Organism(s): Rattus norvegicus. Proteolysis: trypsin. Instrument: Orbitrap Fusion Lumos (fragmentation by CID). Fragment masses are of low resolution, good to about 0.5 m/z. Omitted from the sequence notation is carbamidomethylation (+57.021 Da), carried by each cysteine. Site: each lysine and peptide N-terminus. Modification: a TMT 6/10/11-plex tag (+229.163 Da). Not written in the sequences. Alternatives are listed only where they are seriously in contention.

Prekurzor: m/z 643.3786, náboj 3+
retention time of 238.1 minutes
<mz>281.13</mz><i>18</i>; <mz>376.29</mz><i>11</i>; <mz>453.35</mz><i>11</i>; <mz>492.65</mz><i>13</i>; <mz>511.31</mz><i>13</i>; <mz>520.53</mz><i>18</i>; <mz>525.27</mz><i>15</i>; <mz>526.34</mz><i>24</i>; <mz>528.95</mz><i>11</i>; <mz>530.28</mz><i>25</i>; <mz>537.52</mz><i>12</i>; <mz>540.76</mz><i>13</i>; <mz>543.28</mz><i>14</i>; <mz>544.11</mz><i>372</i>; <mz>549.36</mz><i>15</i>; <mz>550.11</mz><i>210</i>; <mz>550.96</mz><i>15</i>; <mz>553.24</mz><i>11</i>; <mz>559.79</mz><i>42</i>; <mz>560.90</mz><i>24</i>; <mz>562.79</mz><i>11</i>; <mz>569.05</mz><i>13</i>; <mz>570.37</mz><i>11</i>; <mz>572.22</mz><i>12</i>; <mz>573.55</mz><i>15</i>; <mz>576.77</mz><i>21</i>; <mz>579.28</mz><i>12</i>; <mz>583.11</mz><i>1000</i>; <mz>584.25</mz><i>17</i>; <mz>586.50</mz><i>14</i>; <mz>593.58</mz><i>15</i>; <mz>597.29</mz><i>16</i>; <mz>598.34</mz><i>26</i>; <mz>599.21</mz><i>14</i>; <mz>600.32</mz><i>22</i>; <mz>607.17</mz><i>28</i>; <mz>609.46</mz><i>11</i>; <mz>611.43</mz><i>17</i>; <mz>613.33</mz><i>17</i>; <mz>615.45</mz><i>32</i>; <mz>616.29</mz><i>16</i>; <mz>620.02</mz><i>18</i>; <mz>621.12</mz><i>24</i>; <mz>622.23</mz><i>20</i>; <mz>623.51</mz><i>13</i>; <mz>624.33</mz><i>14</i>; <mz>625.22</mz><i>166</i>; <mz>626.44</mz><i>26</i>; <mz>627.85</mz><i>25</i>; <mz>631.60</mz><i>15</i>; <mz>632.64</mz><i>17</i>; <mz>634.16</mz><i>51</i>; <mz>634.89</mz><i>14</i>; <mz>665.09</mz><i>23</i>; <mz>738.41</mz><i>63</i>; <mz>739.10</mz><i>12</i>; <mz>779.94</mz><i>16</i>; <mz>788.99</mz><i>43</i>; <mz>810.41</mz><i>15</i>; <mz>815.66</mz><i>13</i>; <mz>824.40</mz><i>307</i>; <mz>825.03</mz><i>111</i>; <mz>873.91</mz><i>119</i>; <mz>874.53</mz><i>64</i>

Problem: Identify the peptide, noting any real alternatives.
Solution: GLVDKFPLFTAVY [firm, 98%]

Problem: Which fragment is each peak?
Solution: 559.79 = b6 2+; 600.32 = y5; 665.09 = b8 2+; 738.41 = b9 2+; 788.99 = b10 2+; 824.40 = b11 2+; 873.91 = b12 2+